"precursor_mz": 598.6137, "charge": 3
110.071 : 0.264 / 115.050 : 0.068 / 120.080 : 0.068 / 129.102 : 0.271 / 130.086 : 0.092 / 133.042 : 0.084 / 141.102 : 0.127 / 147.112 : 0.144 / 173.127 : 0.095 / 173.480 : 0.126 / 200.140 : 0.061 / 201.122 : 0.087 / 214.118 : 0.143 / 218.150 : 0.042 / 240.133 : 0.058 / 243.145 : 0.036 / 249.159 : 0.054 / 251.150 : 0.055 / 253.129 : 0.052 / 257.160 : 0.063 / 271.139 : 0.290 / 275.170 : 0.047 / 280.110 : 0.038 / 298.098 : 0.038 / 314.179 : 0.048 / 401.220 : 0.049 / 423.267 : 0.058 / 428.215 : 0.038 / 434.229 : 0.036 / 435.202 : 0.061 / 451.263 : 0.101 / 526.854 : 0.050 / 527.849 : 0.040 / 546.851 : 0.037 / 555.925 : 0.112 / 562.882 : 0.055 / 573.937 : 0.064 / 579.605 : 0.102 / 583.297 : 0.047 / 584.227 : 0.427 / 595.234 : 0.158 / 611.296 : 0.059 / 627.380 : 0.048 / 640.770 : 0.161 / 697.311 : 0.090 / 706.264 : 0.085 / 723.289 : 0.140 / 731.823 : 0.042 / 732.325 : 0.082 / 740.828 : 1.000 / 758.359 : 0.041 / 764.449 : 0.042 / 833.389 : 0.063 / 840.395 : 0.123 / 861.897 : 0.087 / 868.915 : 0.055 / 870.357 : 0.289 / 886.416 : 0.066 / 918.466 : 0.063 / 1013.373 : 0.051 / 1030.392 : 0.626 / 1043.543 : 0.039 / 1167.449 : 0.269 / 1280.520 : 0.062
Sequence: AK(+114.04)SLLHC(+57.02)FQC(+57.02)C(+57.02)GAK (high)
Molecular formula: C74H120N24O22S3; Share of listed intensity explained: 69%; Cleavages seen: 13 of 13; Protein: Long-chain fatty acid transport protein 2 (Slc27a2, O35488); Taxon: Mus musculus; Measured neutral mass: 1792.819 Da
Interpreted peaks: 147.112 -> y1 | 218.150 -> y2 | 275.170 -> y3 | 435.202 -> y4 | 595.234 -> y5 | 723.289 -> y6 | 870.357 -> y7 | 1030.392 -> y8 | 1167.449 -> y9 | 584.227 -> y9++ | 1280.520 -> y10 | 640.770 -> y10++ | 697.311 -> y11++ | 740.828 -> y12++ | 861.897 -> y13++ | 314.179 -> b2 | 401.220 -> b3 | 627.380 -> b5 | 764.449 -> b6 | 129.102 -> y1-H2O | 130.086 -> y1-NH3 | 200.140 -> y2-H2O | 201.122 -> y2-NH3 | 257.160 -> y3-H2O | 706.264 -> y6-NH3 | 1013.373 -> y8-NH3 | 731.823 -> y12-H2O++ | 251.150 -> int. LH | 298.098 -> int. HC(+57.02) | 451.263 -> int. SLLH | 110.071 -> immonium H | 120.080 -> immonium F | 133.042 -> immonium C(cam)

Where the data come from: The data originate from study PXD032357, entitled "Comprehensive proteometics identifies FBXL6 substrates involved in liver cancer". In terms of species, the sample is from Mus musculus. Sample conditions: material: liver tissue; health: tumour-adjacent tissue. Protein cleavage by trypsin. Instrument used: Orbitrap Fusion. Fragmentation used: HCD.